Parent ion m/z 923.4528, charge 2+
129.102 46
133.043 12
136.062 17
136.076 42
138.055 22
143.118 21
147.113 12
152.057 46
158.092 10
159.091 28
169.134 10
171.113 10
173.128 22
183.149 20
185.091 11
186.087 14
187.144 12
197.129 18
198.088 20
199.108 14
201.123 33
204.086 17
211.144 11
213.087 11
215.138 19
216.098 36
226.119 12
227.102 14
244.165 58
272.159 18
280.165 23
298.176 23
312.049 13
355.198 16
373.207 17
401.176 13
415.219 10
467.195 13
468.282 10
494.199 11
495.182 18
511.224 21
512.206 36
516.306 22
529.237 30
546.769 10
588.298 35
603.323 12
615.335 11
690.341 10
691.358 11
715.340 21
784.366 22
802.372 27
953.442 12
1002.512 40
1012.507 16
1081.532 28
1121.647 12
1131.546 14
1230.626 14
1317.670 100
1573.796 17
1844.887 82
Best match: NTNAGAPPGTAYQSPLSLS (prob. 0.75)
Observed mass: 1844.891 Da
Assigned peaks:
m/z 136.076: imm(Y)
m/z 198.088: b2-H2O
m/z 201.123: y2-H2O
m/z 216.098: b2
m/z 226.119: int GAP
m/z 280.165: int SPL-H2O
m/z 298.176: int SPL
m/z 401.176: b4
m/z 511.224: b6-H2O
m/z 512.206: b6-NH3
m/z 516.306: y5
m/z 529.237: b6
m/z 1317.670: y13

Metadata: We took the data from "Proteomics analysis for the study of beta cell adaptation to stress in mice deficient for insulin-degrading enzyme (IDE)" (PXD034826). Taxonomy: Mus musculus. The sample: strain: NOD; material: pancreatic islets. The protease here was trypsin. Instrument used: timsTOF. Processing: isotope clusters collapsed and converted to charge 1; other peaks left as measured.